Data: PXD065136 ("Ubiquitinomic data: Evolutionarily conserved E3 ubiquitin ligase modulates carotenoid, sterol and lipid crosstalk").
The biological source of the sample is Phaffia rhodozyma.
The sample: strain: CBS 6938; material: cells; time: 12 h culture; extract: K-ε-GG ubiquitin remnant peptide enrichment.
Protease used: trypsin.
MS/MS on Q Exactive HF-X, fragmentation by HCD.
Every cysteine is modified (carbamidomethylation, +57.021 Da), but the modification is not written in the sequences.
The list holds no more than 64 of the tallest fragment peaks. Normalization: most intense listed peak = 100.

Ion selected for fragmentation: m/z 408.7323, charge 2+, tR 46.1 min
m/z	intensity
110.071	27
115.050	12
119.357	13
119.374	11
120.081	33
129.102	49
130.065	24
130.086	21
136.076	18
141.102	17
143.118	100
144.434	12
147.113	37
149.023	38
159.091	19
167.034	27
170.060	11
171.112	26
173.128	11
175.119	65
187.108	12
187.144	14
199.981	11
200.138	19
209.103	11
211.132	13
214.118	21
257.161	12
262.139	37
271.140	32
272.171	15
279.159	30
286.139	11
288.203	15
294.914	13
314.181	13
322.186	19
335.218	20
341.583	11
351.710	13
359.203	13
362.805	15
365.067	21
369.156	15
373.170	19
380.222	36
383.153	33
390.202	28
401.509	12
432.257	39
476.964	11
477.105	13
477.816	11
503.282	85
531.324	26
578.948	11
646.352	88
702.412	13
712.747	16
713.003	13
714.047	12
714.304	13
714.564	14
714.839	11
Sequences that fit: {"GIDVSGLR": "99%"}
Calculated monoisotopic mass: 815.4501 Da
Precursor error: -0.1 ppm
Intensity explained: 28%
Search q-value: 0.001
From protein: Cytochrome c oxidase, subunit VIb/COX12 (A0A0F7SQ68)
Protein positions: 86-93
Peak annotations: 143.118: a2, 171.112: b2, 175.119: y1, 257.161: y5-H2O 2+, 286.139: b3, 288.203: y2, 380.222: y7 2+, 432.257: y4, 531.324: y5, 646.352: y6